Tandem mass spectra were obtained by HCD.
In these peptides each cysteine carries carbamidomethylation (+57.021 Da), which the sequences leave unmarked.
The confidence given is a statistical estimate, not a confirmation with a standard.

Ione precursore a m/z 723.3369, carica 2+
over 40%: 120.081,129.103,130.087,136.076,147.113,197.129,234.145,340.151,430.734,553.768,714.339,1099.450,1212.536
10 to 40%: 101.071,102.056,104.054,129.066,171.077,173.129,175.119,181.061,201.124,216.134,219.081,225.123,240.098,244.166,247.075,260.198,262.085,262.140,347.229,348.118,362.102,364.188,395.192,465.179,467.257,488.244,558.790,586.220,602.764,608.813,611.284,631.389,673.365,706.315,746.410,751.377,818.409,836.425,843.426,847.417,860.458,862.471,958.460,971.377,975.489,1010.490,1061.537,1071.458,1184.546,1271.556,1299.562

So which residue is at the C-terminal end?
K = lysine.

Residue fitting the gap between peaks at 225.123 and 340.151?
The match is aspartate (D): gap 115.028, residue mass 115.027.

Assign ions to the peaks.
y1 147.11
y2 234.15
y3 347.23
y5 631.39
y6 746.41
y7 860.46
y7++ 430.73
y8 975.49
y8++ 488.24
y9++ 553.77
y10++ 611.28
b2 225.12
b3 340.15
b5 586.22
b9 1099.45
b10 1212.54
b11 1299.56
y1-H2O 129.10
y1-NH3 130.09
y2-H2O 216.13
y7-NH3 843.43
y8-NH3 958.46
y10-NH3++ 602.76
a2 197.13
a9 1071.46
a10 1184.55
precursor-H2O++ 714.34
internal-LS-CO 173.13
internal-LS 201.12
internal-DM-CO 219.08
internal-DM 247.08
internal-DMD 362.10
imm. Q 101.07
imm. M 104.05

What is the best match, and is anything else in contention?
(pyro)-QIDMDNDRQLSK (prob. 99%)

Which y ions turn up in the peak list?
y1, y2, y3, y5, y6, y7, y8, y9 and y10.

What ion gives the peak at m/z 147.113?
The ion y1 gives the peak at m/z 147.113; it corresponds to the last residue (K), charge 1+.